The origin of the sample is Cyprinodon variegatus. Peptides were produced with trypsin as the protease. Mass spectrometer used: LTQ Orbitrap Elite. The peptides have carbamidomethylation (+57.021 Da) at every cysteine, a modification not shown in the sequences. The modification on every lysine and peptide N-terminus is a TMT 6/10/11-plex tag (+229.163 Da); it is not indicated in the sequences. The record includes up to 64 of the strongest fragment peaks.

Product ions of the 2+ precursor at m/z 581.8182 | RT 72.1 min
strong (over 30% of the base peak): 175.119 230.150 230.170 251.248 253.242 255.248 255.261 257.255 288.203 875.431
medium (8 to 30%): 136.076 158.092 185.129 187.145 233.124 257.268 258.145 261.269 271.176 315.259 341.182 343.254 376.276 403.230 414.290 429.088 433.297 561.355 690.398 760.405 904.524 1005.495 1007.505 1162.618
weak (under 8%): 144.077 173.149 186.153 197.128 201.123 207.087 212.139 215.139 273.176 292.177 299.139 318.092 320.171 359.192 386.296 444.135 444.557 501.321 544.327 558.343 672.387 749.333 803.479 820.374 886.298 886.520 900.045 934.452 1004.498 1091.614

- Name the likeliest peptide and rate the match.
    LASGSDDLR, probability 99%

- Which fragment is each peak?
  158.092: y1-NH3
175.119: y1
230.170: whole tag
271.176: y2-NH3
288.203: y2
315.259: a1
318.092: int SDD
343.254: b1
386.296: a2
403.230: y3
414.290: b2
501.321: b3
558.343: b4
749.333: y7
760.405: b6
820.374: y8
875.431: b7
1162.618: precursor